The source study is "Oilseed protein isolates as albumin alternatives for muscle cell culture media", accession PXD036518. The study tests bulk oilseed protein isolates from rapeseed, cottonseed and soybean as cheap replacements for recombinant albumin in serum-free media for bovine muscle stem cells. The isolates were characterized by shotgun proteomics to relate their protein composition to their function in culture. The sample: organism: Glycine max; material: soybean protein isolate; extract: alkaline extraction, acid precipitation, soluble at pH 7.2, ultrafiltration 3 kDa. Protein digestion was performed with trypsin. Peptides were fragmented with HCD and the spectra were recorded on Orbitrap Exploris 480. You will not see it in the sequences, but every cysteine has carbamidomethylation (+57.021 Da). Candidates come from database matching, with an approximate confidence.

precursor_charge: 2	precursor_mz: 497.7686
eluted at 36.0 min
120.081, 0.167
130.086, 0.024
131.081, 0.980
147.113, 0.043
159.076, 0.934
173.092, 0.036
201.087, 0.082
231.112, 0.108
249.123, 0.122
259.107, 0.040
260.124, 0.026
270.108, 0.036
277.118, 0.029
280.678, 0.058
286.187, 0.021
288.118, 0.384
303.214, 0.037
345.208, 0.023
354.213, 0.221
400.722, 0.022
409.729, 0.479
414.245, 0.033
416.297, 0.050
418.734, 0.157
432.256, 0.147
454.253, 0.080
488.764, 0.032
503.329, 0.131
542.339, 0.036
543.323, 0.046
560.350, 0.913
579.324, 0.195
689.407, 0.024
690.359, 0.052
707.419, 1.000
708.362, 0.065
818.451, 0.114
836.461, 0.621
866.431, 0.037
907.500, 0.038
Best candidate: SAEFGSLRK
Chance of being right: 0.99
Mods: none | Theoretical neutral mass: 993.5243 Da | Precursor mass error: -1.7 ppm | Explained intensity: 92% | Bonds covered: 8 of 8 | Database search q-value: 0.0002 | Neutral mass: 993.523 Da
Assigned peaks:
707.419,y6
131.081,a2
159.076,b2
560.350,y5
836.461,y7
409.729,y7-18(2+)
288.118,b3
354.213,y6(2+)
120.081,imm. F
418.734,y7(2+)
503.329,y4
249.123,internal EF-28
818.451,y7-18
201.087,internal AE
454.253,y8(2+)
280.678,y5(2+)
416.297,y3
543.323,y5-17
147.113,y1
259.107,internal EF-18
907.500,y8
303.214,y2
173.092,internal AE-28
270.108,b3-18
542.339,y5-18
414.245,internal GSLR
488.764,prec-18(2+)
277.118,internal EF
260.124,a3
130.086,y1-17
689.407,y6-18
345.208,y6-18(2+)
286.187,y2-17